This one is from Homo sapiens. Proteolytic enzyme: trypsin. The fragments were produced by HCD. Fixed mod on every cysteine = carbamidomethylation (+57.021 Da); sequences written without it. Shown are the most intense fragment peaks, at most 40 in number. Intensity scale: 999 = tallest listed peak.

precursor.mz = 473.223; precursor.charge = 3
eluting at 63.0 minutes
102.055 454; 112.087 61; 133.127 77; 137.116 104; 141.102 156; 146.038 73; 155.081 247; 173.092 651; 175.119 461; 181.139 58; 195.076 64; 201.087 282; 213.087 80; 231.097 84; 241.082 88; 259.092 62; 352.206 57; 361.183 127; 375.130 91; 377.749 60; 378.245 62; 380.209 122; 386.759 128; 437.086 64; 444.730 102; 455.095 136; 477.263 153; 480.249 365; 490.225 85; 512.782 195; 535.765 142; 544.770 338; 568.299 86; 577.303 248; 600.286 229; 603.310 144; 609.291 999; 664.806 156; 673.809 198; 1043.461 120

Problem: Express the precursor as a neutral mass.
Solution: Taking the proton mass 1.00728 off the m/z and then multiplying by 3 gives 1416.647 Da.

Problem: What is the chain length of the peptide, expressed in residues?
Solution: Length: 12 residues.

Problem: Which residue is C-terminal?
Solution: Residue: arginine (R).

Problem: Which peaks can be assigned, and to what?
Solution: 175.119 [y1], 361.183 [y3], 490.225 [y4], 603.310 [y5], 380.209 [y6++], 444.730 [y7++], 480.249 [y8++], 544.770 [y9++], 609.291 [y10++], 673.809 [y11++], 201.087 [b2], 535.765 [y9-H2O++], 600.286 [y10-H2O++], 664.806 [y11-H2O++], 173.092 [a2], 231.097 [internal-Q[Deamidated]E-CO], 241.082 [internal-Q[Deamidated]E-H2O], 259.092 [internal-Q[Deamidated]E], 102.055 [immonium E], 112.087 [immonium R-NH3]

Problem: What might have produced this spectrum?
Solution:
1) AQ[Deamidated]EEAERLEADR: 99%

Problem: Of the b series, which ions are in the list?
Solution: b2.

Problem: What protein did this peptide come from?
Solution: Ezrin (EZR, P15311), residues 382 to 393.

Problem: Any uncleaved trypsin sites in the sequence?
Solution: 1 missed, following R7.

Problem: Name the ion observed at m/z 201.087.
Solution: The signal at m/z 201.087 is annotated b2: the first 2 residues (AQ), charge 1+.